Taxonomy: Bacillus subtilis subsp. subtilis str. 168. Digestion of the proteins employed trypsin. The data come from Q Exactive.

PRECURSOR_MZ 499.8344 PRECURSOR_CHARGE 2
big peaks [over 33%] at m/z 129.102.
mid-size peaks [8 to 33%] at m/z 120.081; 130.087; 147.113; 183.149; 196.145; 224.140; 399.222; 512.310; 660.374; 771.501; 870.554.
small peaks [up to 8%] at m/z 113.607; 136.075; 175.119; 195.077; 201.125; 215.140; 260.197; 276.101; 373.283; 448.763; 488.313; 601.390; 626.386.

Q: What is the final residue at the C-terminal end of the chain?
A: Lysine (K).

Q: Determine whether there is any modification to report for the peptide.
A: Modifications to report: none.

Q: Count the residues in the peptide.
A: 9 residues.

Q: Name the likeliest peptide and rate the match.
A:
* KVGILDLLK 99%

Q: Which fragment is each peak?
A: 129.102 y_1-H2O | 130.087 y_1-NH3 | 147.113 y_1 | 260.197 y_2 | 373.283 y_3 | 399.222 internal GILD | 488.313 y_4 | 601.390 y_5 | 626.386 b_6 | 771.501 y_7 | 870.554 y_8

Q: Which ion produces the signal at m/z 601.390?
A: m/z 601.390 is identified as y_5, representing the last 5 residues (LDLLK), charge 1+.

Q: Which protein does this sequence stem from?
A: Uncharacterized protein YrhD (yrhD, O05396), residues 124 to 132.

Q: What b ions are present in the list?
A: b6.

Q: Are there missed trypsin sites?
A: 1 left uncut: after K1.